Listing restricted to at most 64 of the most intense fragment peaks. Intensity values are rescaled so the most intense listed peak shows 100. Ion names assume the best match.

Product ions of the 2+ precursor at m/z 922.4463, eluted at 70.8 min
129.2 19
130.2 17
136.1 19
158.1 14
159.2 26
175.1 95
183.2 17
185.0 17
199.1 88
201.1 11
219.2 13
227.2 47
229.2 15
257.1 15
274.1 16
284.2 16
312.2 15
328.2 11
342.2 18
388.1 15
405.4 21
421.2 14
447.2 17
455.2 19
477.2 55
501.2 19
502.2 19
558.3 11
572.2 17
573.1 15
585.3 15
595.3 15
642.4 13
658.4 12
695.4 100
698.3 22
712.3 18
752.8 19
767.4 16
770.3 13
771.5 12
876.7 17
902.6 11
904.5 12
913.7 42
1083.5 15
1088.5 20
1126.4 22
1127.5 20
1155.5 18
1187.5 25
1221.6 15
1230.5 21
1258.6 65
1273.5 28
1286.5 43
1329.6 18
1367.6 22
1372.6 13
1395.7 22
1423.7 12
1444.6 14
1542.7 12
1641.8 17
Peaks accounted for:
- 175.1: y1 +R
- 274.1: y2 +V
- 421.2: y3 +F
- 904.5: y7
- 1367.6: y11
- 752.8: y12++ +D(+21.98)
- 227.2: b2 +LI
- 477.2: b4 +LD(+21.98)
- 1155.5: b10
- 1286.5: b11 +M
- 1423.7: b12 +H
- 712.3: b12++
- 158.1: y1-NH3
- 257.1: y2-NH3
- 199.1: a2
- 312.2: a3
- 695.4: a6
- 1258.6: a11
- 1542.7: a13
- 1641.8: a14
- 558.3: y4 or b5-H2O
- 913.7: prec-H2O++
Candidate: LILDVFC(+57.02)GSQMHFVR and a sodium ion in place of a proton (+21.982 Da), position not fixed by the fragments
Est. probability: 90%
Neutral mass: 1842.878 Da

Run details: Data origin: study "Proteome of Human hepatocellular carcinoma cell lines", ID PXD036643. The specimen is from Homo sapiens. The digest was prepared with trypsin. These are HCD spectra acquired on Q Exactive HF. Fragment masses are of low resolution, good to about 0.5 m/z.